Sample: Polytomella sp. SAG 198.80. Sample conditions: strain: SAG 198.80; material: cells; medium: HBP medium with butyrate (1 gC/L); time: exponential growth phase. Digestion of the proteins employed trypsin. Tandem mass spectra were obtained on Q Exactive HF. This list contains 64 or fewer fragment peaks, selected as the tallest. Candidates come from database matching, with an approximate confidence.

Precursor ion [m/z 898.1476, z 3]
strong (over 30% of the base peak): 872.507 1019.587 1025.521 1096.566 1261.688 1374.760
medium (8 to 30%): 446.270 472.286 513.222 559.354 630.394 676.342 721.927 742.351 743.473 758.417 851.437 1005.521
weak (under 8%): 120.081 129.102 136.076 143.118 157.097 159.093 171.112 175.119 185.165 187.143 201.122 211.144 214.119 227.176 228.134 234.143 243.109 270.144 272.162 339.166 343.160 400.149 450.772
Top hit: INDSTIIGYVNQLNQFELALSLAR (90%)
Calculated mass: 2691.4232 Da
Explained intensity: 55%
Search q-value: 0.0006
Protein match: Clathrin heavy chain (PPAR00522_LOCUS12783, A0A7S0V4E8)
Residues: 335-358
What each peak is: imm(F) = 120.08, imm(Y) = 136.08, int(IG-CO) = 143.12, int(IG) = 171.11, y1 = 175.12, int(LS) = 201.12, int(VN) = 214.12, int(II) = 227.18, b2 = 228.13, int(NQ) = 243.11, int(ALS) = 272.16, b3 = 343.16, y4 = 446.27, b5-H2O = 513.22, y5 = 559.35, y6 = 630.39, y7 = 743.47, y8 = 872.51, y9 = 1019.59, y11 = 1261.69, y12 = 1374.76